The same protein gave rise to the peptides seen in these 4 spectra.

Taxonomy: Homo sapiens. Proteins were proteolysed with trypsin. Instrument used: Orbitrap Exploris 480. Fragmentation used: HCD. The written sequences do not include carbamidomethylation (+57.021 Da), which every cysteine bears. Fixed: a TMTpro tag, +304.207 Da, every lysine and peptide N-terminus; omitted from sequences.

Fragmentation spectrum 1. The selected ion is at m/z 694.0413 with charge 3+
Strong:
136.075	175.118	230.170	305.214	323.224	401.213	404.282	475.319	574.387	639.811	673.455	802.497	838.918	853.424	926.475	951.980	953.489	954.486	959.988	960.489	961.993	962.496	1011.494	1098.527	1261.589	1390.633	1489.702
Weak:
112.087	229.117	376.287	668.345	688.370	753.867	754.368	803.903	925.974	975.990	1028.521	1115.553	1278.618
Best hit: VAVVQ(+0.98)YSGTGQQRPER
Reliability: 99%
Peak identities: R-NH3 immonium = 112.087, Y immonium = 136.075, y1 = 175.118, internal VQ(+0.98) = 229.117, cleaved tag = 305.214, a1 = 376.287, y3 = 401.213, b1 = 404.282, b2 = 475.319, b3 = 574.387, y11(2+) = 639.811, y5-NH3 = 668.345, b4 = 673.455, prec-NH3(3+) = 688.370, y13(2+) = 753.867, y13(2+) M+1 = 754.368, b5 = 802.497, y15(2+) = 838.918, y7-NH3 = 853.424, y9-NH3 = 1011.494, y9 = 1028.521, y10-NH3 = 1098.527, y10 = 1115.553, y11-NH3 = 1261.589, y11 = 1278.618, y12-NH3 = 1390.633, y13-NH3 = 1489.702

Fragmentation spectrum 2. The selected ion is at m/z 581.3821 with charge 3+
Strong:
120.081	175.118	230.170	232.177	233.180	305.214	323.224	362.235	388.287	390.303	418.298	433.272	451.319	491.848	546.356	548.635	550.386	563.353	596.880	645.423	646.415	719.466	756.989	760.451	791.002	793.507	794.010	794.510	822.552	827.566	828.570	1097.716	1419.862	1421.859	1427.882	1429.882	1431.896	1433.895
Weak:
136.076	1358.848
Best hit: GALVDKVK
Reliability: 99%
Peak identities: cleaved tag = 305.214, b1 = 362.235, b2 = 433.272, y1 = 451.319, y3(2+) = 491.848, b3 = 546.356, y2 = 550.386, b6(2+) = 596.880, b4 = 645.423, b7(2+) = 646.415, b5 = 760.451, y4 = 1097.716

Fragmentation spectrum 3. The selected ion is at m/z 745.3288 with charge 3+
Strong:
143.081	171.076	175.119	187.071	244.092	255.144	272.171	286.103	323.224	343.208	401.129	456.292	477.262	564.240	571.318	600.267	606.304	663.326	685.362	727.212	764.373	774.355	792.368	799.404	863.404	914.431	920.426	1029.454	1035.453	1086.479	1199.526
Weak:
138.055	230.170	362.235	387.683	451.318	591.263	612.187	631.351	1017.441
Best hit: GDEGEAGDP(+15.99)GDDNNDIAPR
Reliability: 90%
Peak identities: internal P(+15.99)G-CO = 143.081, internal P(+15.99)G = 171.076, y1 = 175.119, internal EG = 187.071, internal AGD = 244.092, y2-NH3 = 255.144, y2 = 272.171, internal GDP(+15.99) = 286.103, y3 = 343.208, b1 = 362.235, internal DP(+15.99)GD = 401.129, y4 = 456.292, b2 = 477.262, y5 = 571.318, y11-H2O(2+) = 591.263, y11(2+) = 600.267, b3 = 606.304, b4 = 663.326, y6 = 685.362, a5 = 764.373, b5-H2O = 774.355, b5 = 792.368, y7 = 799.404, b6 = 863.404, y8 = 914.431, b7 = 920.426, b8-H2O = 1017.441, y9 = 1029.454, b8 = 1035.453, y10 = 1086.479, y11 = 1199.526

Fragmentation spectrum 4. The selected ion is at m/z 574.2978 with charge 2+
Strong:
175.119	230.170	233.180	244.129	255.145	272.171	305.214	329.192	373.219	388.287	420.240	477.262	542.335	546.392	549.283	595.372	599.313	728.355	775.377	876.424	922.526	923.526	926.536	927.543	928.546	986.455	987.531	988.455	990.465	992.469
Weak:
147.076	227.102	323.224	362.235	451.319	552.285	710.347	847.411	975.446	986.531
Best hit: DEPETPR
Reliability: 98%
Peak identities: y1 = 175.119, y2-NH3 = 255.145, y2 = 272.171, cleaved tag = 305.214, y3 = 373.219, b1 = 420.240, b2 = 549.283, y5 = 599.313, y6-H2O = 710.347, y6 = 728.355, b4 = 775.377, b5 = 876.424

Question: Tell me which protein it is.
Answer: Collagen alpha-1(VI) chain (COL6A1, P12109).

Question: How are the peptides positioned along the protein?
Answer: DEPETPR (21-27), GALVDKVK (56-63), GDEGEAGDPGDDNNDIAPR (547-565), VAVVQYSGTGQQRPER (873-888).

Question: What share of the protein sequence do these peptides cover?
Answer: 50 out of 1028 residues (5%).